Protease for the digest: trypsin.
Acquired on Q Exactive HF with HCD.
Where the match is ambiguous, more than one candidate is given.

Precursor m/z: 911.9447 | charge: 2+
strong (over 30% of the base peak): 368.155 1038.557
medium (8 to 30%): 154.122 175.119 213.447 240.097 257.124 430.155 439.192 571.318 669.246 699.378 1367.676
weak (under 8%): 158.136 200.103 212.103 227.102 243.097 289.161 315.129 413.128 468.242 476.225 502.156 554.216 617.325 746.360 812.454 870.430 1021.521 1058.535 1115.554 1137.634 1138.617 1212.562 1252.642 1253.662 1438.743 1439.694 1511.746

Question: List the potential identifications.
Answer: ANAQADDVPELQPLADR
Confidence in the match: 0.98

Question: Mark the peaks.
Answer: {"y9": 1038.557, "b4-NH3": 368.155, "y5": 571.318, "b5-NH3": 439.192, "b3-NH3": 240.097, "y1": 175.119, "internal-QADD": 430.155, "b7-NH3": 669.246, "y12": 1367.676, "y6": 699.378, "b3": 257.124, "b6-NH3": 554.216, "y10": 1137.634, "internal-AQ": 200.103, "internal-PELQ": 468.242, "y11": 1252.642, "y7": 812.454, "internal-QAD": 315.129, "y9-NH3": 1021.521, "internal-PE": 227.102}

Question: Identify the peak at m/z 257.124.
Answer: At m/z 257.124: b3, corresponding to the first 3 residues (ANA), charge 1+.

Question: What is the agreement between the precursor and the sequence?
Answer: We calculate m/z 911.9501, so the error is -6.0 ppm.

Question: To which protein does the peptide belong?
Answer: 20 kDa chaperonin, chloroplastic (CHLRE_12g505850v5, A8IJY7), residues 134 to 150.

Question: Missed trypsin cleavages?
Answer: Count: 0.